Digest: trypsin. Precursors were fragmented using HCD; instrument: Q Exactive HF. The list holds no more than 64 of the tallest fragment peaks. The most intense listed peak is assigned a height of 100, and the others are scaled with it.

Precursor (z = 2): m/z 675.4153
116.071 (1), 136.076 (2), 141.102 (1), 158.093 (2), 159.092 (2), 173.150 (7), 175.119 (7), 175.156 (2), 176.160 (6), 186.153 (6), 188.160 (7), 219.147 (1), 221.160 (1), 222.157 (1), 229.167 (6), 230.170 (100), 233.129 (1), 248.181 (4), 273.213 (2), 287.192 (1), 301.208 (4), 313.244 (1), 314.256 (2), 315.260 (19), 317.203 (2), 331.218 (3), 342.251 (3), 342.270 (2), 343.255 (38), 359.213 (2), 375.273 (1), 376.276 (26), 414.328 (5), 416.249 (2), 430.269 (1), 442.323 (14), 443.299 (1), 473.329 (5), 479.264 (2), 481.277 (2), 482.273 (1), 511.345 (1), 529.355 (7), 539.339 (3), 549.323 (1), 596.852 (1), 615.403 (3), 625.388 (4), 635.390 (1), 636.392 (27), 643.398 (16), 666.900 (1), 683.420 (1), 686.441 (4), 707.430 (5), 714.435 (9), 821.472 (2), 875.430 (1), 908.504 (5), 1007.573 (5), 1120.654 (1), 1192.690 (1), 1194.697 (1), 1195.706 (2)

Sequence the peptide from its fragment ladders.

The precursor's neutral mass is 1348.816 Da, given m/z 675.4153 and charge 2+.

Beginning at water plus a proton (19.018), read the y ions from the C-terminus:
y1 376.276: +357.258 = K(+229.16)
y2 539.339: +163.063 = Y
y3 636.392: +97.053 = P
y4 707.430: +71.038 = A
y5 821.472: +114.042 = N
y6 908.504: +87.032 = S
y7 1007.573: +99.069 = V
MH+ exceeds the last y ion by 342.25, corresponding to L/I with the terminal +229.16

We read the b series from the N-terminus, starting from a proton (1.007):
b1 343.255: +342.248 = L/I with the terminal +229.16
b2 442.323: +99.068 = V
b3 529.355: +87.032 = S
b4 643.398: +114.043 = N
b5 714.435: +71.037 = A
What remains between the final b ion and the whole peptide (MH+, less water)? 617.38 = an unread stretch

Peptide: [TMT6plex]-LVSNAPYK[TMT6plex] | calculated mass: 1348.812 Da. Note that the steps do not separate L from I.

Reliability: 0.99
Explained peaks: y1 at 376.276 | y2 at 539.339 | y3 at 636.392 | y4 at 707.430 | y5 at 821.472 | y6 at 908.504 | y7 at 1007.573 | b1 at 343.255 | b2 at 442.323 | b3 at 529.355 | b4 at 643.398 | b5 at 714.435 | b3-H2O at 511.345 | b4-H2O at 625.388 | a1 at 315.260 | a2 at 414.328 | a4 at 615.403 | a5 at 686.441 | p-NH3++ at 666.900 | immonium Y at 136.076 | cleaved tag at 230.170